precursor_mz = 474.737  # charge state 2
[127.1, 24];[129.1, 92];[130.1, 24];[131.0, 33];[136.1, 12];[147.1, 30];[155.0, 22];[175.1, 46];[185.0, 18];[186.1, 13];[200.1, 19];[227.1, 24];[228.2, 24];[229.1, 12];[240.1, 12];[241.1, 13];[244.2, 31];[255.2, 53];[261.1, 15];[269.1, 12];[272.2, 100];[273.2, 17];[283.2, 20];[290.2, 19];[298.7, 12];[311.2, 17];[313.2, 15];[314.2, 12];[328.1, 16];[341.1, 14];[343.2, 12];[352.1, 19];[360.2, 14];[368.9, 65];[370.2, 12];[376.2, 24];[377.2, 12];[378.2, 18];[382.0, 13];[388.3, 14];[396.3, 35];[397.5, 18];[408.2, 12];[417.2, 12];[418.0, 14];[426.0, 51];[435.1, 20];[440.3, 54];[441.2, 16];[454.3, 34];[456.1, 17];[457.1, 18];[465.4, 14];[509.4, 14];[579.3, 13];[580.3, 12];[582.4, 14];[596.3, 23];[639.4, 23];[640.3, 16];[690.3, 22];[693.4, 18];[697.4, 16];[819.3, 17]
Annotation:
* 272.2 = y2
* 255.2 = y5-H3PO4^2+
* 426.0 = precursor-H3PO4^2+
* 175.1 = y1
* 228.2 = b2
* 200.1 = a2
* 579.3 = b7-H3PO4
Candidates, best first:
  KVGGT(ph)GPPR: 0.99
Elemental formula: C37H66N13O14P
Theoretical neutral mass: 947.4590 Da
Intensity explained: 21%
Bonds covered: 3 of 8
Stretches of unproven order: K1-V2, G3-P7

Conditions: The specimen is from Mus musculus. Spectrometer: Orbitrap Fusion Lumos. Fragment masses are of low resolution, good to about 0.5 m/z.